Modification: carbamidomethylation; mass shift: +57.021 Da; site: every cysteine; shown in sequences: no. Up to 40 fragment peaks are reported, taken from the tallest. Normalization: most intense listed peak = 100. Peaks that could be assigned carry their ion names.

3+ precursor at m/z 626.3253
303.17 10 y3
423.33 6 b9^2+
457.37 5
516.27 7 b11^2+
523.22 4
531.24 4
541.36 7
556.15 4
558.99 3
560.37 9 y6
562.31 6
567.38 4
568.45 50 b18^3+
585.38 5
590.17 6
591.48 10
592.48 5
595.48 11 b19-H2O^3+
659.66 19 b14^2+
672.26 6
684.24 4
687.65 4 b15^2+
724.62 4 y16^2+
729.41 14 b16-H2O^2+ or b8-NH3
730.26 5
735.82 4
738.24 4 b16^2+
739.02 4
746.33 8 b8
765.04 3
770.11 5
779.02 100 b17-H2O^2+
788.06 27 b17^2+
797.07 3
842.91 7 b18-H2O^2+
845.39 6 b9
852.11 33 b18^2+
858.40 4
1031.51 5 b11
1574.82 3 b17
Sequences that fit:
1. (ac)-SKTAASSAVDASQAGTVKVG	90%
Chemical formula: C77H133N23O31
Precursor mass error: +0.2 ppm
Explained intensity: 76%
Bond coverage: 9 of 19
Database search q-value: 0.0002
Protein: Uncharacterized oxidoreductase C215.11c (SPBC215.11c, O94315)
Organism: Schizosaccharomyces pombe
Neutral mass: 1875.954 Da

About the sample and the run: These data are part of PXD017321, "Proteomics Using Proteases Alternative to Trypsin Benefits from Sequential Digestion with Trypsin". Sample from Schizosaccharomyces pombe OY26. Cells lysed in RIPA with protease inhibitors, short in-gel run on 4-12% Bis-Tris gel, reduction/alkylation, in-gel digestion (AspN or GluC, 16 h), C18 StageTip desalting; nanoLC C18 110 min gradient, Orbitrap Elite, top-20 CID in ion trap. The proteins had been digested by Asp-N. Acquired on LTQ Orbitrap Elite with CID. Expect fragment mass errors of up to 0.5 m/z.